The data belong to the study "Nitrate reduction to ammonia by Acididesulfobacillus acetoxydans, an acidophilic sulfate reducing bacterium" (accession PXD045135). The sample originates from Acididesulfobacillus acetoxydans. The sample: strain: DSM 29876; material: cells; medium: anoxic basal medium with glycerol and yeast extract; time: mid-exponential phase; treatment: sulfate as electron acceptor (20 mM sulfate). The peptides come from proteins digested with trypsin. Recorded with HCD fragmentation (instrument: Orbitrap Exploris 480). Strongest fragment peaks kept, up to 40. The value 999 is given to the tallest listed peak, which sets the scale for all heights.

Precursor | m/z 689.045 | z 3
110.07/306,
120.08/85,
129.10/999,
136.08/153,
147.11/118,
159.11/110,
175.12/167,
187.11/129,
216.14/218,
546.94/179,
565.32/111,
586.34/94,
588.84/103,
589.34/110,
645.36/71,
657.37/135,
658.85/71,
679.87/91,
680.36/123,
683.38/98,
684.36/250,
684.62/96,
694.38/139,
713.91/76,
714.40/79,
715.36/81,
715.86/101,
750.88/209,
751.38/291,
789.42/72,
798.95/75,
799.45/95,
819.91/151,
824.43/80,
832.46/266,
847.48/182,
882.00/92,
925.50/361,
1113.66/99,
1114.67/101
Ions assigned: 129.10 [y1-H2O], 136.08 [imm Y], 147.11 [y1], 159.11 [y3 2+], 187.11 [y2-NH3], 216.14 [b2], 586.34 [y11 2+], 645.36 [y6], 683.38 [precursor-NH3 3+], 694.38 [y13 2+], 832.46 [y15 2+], 882.00 [y16 2+], 925.50 [y17 2+]
Leading candidate: SKSVYLTDEGVKLAEQLGK
Confidence: strong
Also possible: nothing close
PTMs: none; Bonds covered: 8 of 18; Source protein: Winged helix-turn-helix DNA-binding domain protein (DEACI_0401, A0A8S0W1V4); Organism: Acididesulfobacillus acetoxydans; Neutral mass: 2064.113 Da; Residues whose order the peaks leave open: S1-K2, Y5-L6, T7-D8, E9-L13, A14-Q16, L17-G18